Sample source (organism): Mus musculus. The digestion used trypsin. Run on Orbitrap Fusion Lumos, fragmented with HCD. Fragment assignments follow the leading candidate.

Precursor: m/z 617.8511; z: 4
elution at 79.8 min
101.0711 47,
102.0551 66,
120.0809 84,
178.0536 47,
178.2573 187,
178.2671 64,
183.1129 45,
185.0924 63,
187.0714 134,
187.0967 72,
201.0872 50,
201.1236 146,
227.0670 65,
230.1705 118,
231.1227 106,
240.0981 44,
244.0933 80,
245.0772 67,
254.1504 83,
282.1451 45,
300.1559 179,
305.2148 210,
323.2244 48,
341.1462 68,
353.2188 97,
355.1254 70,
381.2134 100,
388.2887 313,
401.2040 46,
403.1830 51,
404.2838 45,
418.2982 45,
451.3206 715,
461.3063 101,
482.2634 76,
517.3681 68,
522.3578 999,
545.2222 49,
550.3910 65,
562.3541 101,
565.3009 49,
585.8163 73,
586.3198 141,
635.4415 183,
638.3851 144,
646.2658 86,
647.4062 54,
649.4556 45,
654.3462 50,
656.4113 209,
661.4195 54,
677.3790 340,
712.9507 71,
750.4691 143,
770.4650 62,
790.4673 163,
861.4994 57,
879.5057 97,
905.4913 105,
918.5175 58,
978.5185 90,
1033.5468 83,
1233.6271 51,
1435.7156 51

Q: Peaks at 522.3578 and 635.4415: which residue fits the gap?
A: The gap equals 113.0837 and corresponds to leucine or isoleucine (L/I), which has a residue mass of 113.0841.

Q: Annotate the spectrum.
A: 101.0711 imm(Q); 102.0551 a1; 183.1129 VT-H2O internal; 187.0714 b2; 201.0872 AE internal; 201.1236 VT internal; 227.0670 ED-H2O internal; 244.0933 QD internal; 245.0772 ED internal; 282.1451 b3-H2O; 300.1559 b3; 305.2148 tag ion; 381.2134 b4-H2O; 403.1830 TTAE internal; 451.3206 y1; 482.2634 b5-H2O; 522.3578 y2; 562.3541 K[TMTpro]E internal; 635.4415 y3; 647.4062 y6-H2O++; 654.3462 b7-H2O; 656.4113 y6++; 661.4195 DIK[TMTpro] internal; 677.3790 K[TMTpro]ED internal; 712.9507 y7++; 750.4691 y4; 770.4650 y8++; 790.4673 DIK[TMTpro]E internal; 861.4994 y5-H2O; 879.5057 y5

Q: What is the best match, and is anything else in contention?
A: EGIVTTAEQDIK[TMTpro]EDIAK[TMTpro] (99%)

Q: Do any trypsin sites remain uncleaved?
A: 1, C-terminal to K12.

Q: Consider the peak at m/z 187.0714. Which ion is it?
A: The peak at m/z 187.0714 is assigned to b2, which represents the first 2 residues (EG), charge 1+.

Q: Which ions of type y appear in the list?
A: y1, y2, y3, y4, y5, y6, y7 and y8.

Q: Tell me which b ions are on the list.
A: b2 and b3.